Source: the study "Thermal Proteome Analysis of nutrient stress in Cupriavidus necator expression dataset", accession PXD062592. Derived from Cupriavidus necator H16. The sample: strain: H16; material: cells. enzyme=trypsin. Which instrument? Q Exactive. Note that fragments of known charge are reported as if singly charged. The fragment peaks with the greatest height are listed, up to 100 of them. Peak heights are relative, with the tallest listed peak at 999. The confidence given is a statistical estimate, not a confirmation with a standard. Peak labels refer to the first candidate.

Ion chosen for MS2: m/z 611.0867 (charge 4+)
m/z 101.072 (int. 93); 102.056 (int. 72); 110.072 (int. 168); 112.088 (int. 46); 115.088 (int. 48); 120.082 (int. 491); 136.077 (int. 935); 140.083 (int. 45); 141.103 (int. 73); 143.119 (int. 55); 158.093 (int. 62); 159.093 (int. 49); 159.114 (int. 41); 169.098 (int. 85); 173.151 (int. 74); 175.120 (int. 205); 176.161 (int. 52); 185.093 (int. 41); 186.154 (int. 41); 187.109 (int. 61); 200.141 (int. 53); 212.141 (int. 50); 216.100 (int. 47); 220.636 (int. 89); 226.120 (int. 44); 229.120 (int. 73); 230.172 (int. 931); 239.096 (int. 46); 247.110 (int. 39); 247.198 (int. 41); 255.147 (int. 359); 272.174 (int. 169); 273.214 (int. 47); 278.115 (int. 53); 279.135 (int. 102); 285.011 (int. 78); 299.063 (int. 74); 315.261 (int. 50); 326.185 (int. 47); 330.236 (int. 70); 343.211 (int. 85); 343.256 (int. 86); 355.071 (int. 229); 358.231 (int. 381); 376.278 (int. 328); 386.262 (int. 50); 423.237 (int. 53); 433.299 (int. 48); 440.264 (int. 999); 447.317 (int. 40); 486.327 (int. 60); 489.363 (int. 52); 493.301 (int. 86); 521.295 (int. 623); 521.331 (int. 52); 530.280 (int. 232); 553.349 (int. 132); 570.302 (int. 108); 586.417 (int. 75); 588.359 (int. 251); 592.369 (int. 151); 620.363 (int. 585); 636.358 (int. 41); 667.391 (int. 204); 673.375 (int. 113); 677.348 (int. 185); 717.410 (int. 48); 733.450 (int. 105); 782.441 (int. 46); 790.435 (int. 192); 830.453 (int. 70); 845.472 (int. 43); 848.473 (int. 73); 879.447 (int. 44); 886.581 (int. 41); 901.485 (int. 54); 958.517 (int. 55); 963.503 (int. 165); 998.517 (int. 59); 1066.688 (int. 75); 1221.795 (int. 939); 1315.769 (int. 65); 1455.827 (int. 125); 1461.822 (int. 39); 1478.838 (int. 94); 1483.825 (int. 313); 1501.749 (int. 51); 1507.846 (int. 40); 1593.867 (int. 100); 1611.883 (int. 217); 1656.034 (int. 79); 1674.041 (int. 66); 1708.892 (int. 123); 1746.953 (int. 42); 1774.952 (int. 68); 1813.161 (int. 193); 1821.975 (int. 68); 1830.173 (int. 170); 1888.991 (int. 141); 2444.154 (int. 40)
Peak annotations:
mz,ion
101.07,immonium Q
112.09,immonium R-17
136.08,immonium Y
141.10,internal PA-28
158.09,y1-17
169.10,internal PA
175.12,y1
220.64,y4^2
229.12,internal ID
230.17,intact tag
255.15,y2-17
272.17,y2
278.12,internal YN
326.19,y3-17
330.24,a1
343.21,y3
358.23,b1
423.24,y4-17
440.26,y4
486.33,internal K(tmt)Q
493.30,a2
521.30,b2
521.33,internal YK(tmt)
553.35,y5
570.30,y12^3
592.37,a3
620.36,b3
636.36,internal DYK(tmt)
667.39,y6
733.45,b4
830.45,y7
848.47,b5
958.52,y8
963.50,b6
1315.77,y9
1455.83,a8
1461.82,y10-17
1478.84,y10
1483.83,b8
1593.87,y11
1611.88,b9
1708.89,y12
1746.95,a10
1774.95,b10
1821.98,y13
1888.99,b11
Peptide matches: {"(tmt)-QYVIDDYK(tmt)QYNLPAPR": 0.99}
Chemical formula: C107[13C]8H175N25[15N]2O31; Monoisotopic mass: 2440.3156 Da; Intensity explained: 60%; Taxon: Cupriavidus necator; Observed mass: 2440.318 Da; Residues the ladder does not order: none